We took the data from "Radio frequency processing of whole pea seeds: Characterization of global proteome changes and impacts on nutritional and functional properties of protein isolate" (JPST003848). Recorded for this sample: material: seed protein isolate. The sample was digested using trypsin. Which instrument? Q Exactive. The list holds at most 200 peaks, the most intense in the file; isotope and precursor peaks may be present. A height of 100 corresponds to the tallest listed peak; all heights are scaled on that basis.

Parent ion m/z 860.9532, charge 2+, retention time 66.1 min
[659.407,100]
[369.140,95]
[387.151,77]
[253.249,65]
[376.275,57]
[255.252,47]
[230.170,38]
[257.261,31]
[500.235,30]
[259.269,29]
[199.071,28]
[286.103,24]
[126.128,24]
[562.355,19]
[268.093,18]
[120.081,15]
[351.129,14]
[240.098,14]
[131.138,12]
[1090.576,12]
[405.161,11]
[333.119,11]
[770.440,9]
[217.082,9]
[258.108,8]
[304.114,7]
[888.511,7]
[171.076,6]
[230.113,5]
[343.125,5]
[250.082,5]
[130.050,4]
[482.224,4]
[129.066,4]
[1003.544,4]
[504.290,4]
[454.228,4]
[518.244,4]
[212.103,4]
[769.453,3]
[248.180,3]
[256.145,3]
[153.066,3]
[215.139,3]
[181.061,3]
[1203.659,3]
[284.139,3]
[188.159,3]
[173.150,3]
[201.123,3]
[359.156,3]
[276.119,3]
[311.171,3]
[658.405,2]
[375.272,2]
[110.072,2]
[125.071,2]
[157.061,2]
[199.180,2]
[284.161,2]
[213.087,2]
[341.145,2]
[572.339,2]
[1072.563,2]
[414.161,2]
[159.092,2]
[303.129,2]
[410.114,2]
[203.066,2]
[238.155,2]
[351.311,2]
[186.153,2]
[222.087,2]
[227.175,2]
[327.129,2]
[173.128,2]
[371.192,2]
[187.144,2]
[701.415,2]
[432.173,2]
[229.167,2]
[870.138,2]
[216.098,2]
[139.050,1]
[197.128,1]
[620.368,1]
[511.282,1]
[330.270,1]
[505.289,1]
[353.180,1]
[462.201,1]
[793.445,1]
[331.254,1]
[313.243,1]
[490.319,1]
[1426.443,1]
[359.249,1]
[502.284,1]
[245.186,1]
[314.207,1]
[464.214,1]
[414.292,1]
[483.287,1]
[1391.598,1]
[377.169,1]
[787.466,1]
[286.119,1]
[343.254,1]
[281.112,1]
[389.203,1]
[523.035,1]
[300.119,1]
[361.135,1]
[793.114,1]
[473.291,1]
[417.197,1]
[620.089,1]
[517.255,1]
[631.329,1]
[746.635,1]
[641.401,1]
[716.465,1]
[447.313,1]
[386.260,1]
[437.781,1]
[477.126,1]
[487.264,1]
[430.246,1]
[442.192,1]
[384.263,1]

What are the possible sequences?
(+42.01)-SSSTLISDTQPWK(+229.16)
Assignment confidence: 99%

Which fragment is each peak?
reporter 126.128 | reporter 131.138 | imm(W) 159.092 | internal IS-CO 173.128 | internal TL-CO 187.144 | internal TL-H2O 197.128 | b2-H2O 199.071 | internal LI-CO 199.180 | internal IS 201.123 | internal SD 203.066 | internal TQ-H2O 212.103 | internal TL 215.139 | b2 217.082 | internal LI 227.175 | internal TQ 230.113 | tag ion 230.170 | internal PW-CO 256.145 | a3 276.119 | internal PW 284.139 | b3-H2O 286.103 | b3 304.114 | internal LIS 314.207 | y1-NH3 359.249 | y1 376.275 | a4 377.169 | b4-H2O 387.151 | internal SSTL 389.203 | b4 405.161 | internal ISDT 417.197 | internal SDTQ 432.173 | internal DTQP 442.192 | b5-H2O 500.235 | b5 518.244 | y2 562.355 | b6 631.329 | y3-H2O 641.401 | y3 659.407 | y4-H2O 769.453 | y4-NH3 770.440 | y4 787.466 | y5 888.511 | y6 1003.544 | y7-H2O 1072.563 | y7 1090.576 | y8 1203.659

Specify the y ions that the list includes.
y1, y2, y3, y4, y5, y6, y7 and y8.